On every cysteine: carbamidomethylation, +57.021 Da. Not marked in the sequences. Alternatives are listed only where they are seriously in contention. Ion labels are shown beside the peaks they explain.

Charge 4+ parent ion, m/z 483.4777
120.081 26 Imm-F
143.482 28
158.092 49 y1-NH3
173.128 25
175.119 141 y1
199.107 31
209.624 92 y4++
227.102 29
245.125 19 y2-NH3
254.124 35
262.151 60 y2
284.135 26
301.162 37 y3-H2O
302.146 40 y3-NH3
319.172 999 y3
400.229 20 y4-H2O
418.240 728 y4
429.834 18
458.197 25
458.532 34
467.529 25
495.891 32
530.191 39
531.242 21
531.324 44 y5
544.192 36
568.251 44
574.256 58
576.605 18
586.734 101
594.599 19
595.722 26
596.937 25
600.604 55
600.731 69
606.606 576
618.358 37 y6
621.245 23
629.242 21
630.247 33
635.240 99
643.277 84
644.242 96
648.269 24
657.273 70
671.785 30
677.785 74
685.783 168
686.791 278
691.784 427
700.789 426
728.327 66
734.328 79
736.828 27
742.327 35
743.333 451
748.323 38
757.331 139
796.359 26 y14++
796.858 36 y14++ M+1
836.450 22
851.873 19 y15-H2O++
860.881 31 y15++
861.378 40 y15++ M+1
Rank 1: IPEEFESCGLLSIVGSR with a calcium ion in place of two protons (+37.947 Da); the site is not settled
How sure: 90%
Protein: Condensin complex subunit 1 (dpy-28, Q9U2M1)
Position in protein: 461-477
Precursor neutral mass: 1929.882 Da

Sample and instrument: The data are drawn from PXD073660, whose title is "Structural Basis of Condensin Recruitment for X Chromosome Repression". The sample analysed here came from Caenorhabditis elegans. Sample conditions: treatment: BS3 cross-linking; dose: 0.5 mM BS3; extract: in-gel trypsin digest of cross-linked bands. Protein cleavage by trypsin. What were the spectra measured on? Orbitrap Ascend.